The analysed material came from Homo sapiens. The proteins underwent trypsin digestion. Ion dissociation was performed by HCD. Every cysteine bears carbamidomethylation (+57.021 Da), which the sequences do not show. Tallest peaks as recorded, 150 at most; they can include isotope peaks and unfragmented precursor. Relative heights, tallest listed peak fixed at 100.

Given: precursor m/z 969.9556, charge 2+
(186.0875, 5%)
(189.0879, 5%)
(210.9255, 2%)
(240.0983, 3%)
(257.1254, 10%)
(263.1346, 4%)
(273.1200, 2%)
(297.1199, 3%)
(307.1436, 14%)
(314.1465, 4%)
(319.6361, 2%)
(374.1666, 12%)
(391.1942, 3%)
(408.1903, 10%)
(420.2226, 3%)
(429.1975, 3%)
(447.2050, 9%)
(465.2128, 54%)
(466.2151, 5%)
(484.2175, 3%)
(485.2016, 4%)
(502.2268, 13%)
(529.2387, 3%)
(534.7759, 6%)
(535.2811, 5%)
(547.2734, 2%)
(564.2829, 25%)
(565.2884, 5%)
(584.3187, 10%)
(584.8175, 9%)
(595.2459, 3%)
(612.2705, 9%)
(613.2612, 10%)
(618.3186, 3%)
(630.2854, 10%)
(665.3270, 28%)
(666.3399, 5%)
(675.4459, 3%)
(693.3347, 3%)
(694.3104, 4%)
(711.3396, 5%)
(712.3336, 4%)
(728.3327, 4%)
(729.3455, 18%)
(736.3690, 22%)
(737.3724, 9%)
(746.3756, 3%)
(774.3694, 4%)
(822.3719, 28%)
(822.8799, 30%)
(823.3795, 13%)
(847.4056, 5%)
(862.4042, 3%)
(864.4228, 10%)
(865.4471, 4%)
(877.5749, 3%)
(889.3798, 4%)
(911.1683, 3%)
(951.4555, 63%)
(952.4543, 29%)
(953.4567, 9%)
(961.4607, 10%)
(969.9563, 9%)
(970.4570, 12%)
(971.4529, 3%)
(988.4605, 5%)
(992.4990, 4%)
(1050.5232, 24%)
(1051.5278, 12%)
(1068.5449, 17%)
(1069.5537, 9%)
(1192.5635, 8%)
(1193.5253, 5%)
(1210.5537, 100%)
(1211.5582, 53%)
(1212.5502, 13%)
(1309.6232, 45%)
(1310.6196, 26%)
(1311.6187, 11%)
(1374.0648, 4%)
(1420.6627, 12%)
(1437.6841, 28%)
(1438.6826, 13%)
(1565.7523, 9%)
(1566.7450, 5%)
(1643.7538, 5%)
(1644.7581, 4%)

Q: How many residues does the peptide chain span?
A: Its length is 18 residues.

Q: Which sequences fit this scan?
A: TSGQQQVCVSQATVGTCK
Confidence: high, 99%

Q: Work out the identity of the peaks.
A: 186.0875: internal-GQ, 189.0879: b2, 257.1254: internal-QQ, 273.1200: internal-SGQ, 307.1436: y2, 314.1465: internal-GQQ, 374.1666: b4, 408.1903: y3, 447.2050: y4-H2O, 465.2128: y4, 466.2151: y4 isotope, 484.2175: b5-H2O, 485.2016: b5-NH3, 502.2268: b5, 564.2829: y5, 565.2884: y5 isotope, 612.2705: b6-H2O, 613.2612: b6-NH3, 630.2854: b6, 665.3270: y6, 711.3396: b7-H2O, 712.3336: b7-NH3, 729.3455: b7, 736.3690: y7, 737.3724: y7 isotope, 774.3694: y14-H2O^2, 847.4056: y15^2, 864.4228: y8, 889.3798: b8, 951.4555: y9, 952.4543: y9 isotope, 953.4567: y9 2nd isotope, 969.9563: parent^2, 970.4570: parent^2 isotope, 988.4605: b9, 1050.5232: y10, 1051.5278: y10 isotope, 1193.5253: y11-NH3, 1210.5537: y11, 1211.5582: y11 isotope, 1309.6232: y12, 1310.6196: y12 isotope, 1311.6187: y12 2nd isotope, 1420.6627: y13-NH3, 1437.6841: y13, 1438.6826: y13 isotope, 1565.7523: y14, 1566.7450: y14 isotope